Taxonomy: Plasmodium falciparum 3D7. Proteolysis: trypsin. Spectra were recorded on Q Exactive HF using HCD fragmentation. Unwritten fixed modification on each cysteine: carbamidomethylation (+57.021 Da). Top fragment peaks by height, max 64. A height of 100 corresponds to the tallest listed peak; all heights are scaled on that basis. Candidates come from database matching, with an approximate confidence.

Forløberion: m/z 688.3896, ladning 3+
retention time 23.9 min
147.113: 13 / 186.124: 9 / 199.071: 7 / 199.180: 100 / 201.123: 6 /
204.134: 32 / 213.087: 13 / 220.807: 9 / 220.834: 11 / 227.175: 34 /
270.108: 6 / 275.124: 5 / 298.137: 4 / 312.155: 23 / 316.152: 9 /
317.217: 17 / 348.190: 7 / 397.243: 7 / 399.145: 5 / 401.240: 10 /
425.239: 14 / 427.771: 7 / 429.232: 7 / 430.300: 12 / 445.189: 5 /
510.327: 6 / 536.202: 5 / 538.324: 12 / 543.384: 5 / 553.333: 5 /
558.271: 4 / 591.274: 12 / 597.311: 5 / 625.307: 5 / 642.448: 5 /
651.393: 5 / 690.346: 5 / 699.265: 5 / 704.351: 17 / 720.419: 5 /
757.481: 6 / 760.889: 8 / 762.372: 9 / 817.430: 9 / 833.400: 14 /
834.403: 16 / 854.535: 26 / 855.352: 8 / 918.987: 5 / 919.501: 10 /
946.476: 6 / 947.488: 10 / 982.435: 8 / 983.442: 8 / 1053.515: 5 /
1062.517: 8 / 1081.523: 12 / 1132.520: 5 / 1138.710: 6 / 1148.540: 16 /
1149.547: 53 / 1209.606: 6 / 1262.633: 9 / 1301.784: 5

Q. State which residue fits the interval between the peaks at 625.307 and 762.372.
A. Difference 137.065, in line with histidine (H) (residue mass 137.059).

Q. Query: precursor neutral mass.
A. From (m/z − 1.00728) × 3 we get 2062.147 Da.

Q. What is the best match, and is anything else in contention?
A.
1) LLCTHHYGVKPDVILLGK [0.99]

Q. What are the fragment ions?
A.
a2	199.180
b2	227.175
y2	204.134
y8	854.535
internal PDV	312.155
y3	317.217
internal PDVI	425.239
y1	147.113
internal PD	213.087
internal PDVIL	538.324
b9	1081.523
y4	430.300
y2-H2O	186.124
b6	762.372
b14++	817.430
b13++	760.889
y8++	427.771
b10	1209.606
y7	757.481
y11	1138.710
y6	642.448
internal CTH	399.145
y16++	918.987
internal HH	275.124
y12++	651.393
y5	543.384
b5	625.307
y12	1301.784
internal CTHH	536.202

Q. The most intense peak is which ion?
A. That peak, m/z 199.180, is a2: the first 2 residues (LL), charge 1+, minus CO.

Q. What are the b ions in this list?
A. b2, b5, b6, b9, b10, b13 and b14.

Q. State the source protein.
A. Ornithine aminotransferase (OAT, Q6LFH8), residues 245 to 262.